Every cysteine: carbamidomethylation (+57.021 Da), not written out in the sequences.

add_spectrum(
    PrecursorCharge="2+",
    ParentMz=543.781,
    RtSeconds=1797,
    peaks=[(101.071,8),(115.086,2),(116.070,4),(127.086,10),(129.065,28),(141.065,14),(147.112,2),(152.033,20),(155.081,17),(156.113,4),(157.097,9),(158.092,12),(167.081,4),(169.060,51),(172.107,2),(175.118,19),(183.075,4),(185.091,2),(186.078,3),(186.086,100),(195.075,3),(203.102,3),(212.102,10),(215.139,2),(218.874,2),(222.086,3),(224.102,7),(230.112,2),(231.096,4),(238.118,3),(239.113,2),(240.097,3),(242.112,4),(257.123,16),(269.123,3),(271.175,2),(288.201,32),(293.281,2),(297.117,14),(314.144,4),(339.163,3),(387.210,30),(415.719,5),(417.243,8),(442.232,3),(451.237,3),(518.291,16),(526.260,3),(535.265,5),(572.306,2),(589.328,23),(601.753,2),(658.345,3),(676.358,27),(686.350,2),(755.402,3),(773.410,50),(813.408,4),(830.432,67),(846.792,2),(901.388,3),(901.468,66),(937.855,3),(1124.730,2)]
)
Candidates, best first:
  GQAGPSATEIR (99%)
Chemical formula: C44H75N15O17
Monoisotopic mass: 1085.5465 Da
Backbone bonds with an ion: 9 of 10
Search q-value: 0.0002
Residues whose order the peaks leave open: G1-Q2
Marked peaks:
101.071	immonium Q
127.086	int. GP-CO
129.065	int. AG
155.081	int. GP
157.097	int. PS-CO
158.092	a2
167.081	int. PS-H2O
169.060	b2-NH3
175.118	y1
185.091	int. PS
186.086	b2
203.102	int. TE-CO
224.102	int. GPS-H2O
231.096	int. TE
239.113	b3-H2O
240.097	b3-NH3
242.112	int. GPS
257.123	b3
271.175	y2-NH3
288.201	y2
297.117	b4-NH3
314.144	b4
387.210	y7++
415.719	y8++
417.243	y3
442.232	y9-H2O++
451.237	y9++
518.291	y4
535.265	precursor-NH3++
572.306	y5-NH3
589.328	y5
658.345	y6-H2O
676.358	y6
755.402	y7-H2O
773.410	y7
813.408	y8-NH3
830.432	y8
901.468	y9

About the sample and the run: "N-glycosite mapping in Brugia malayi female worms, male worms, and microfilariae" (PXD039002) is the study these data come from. The specimen is from Brugia malayi. Recorded for this sample: material: whole worms; time: adult female; treatment: PNGase F deglycosylation in 18O water; extract: total tryptic peptides (no enrichment). The protein sample was treated with trypsin for digestion. Measured on Q Exactive (HCD).